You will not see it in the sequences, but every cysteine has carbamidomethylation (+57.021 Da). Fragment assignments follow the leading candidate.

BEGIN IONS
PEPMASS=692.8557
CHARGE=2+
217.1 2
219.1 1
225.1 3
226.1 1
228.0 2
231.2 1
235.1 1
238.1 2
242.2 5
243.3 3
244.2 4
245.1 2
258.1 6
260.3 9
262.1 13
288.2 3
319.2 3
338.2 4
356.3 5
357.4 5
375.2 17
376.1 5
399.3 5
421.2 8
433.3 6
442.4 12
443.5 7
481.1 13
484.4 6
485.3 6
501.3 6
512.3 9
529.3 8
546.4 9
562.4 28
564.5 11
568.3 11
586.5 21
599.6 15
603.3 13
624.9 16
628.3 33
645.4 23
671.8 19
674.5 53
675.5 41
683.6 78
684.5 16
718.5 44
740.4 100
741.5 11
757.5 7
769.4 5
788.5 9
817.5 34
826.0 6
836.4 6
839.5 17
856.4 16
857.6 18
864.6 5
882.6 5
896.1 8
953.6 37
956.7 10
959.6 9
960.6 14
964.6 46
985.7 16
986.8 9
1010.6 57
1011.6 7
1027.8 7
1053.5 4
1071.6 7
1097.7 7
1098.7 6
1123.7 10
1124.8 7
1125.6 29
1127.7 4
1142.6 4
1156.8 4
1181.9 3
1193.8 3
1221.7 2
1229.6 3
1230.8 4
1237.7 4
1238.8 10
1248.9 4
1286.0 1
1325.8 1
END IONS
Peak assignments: 740.4 (y6); 683.6 (precursor-H2O++); 1010.6 (y9); 953.6 (y8); 628.3 (b6-NH3); 1125.6 (b10); 562.4 (y10++); 645.4 (b6); 839.5 (y7); 375.2 (b3 or y3); 856.4 (b8-NH3); 262.1 (b2); 741.5 (y6 isotope); 1123.7 (y10); 1238.8 (b11); 546.4 (b5); 512.3 (y4); 260.3 (y2); 529.3 (b5-NH3); 1124.8 (y10 isotope); 1097.7 (a10); 1011.6 (y9 isotope); 242.2 (y2-H2O); 244.2 (b2-H2O); 1237.7 (y11); 1221.7 (b11-NH3)
Possible identities:
* FNIGNVPMHDIK | 0.99
Molecular formula: C62H97N17O17S
Calculated mass: 1383.6969 Da
Mass error: -0.0 ppm
Share of listed intensity explained: 46%
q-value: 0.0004
From protein: YokE-like PH domain-containing protein (NWMN_2196, A0A0H3KIA8)
Species: Staphylococcus aureus
Precursor neutral mass: 1383.697 Da

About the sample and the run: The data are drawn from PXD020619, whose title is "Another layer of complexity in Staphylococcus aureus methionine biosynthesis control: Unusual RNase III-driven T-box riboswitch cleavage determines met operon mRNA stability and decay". Sample: Staphylococcus aureus subsp. aureus str. Newman. Recorded for this sample: strain: Newman; material: cells; medium: chemically defined medium without methionine; treatment: methionine addition after methionine deprivation; dose: 10 mM methionine. The sample was digested using trypsin. MS2 resolution: low (0.5 m/z tolerance).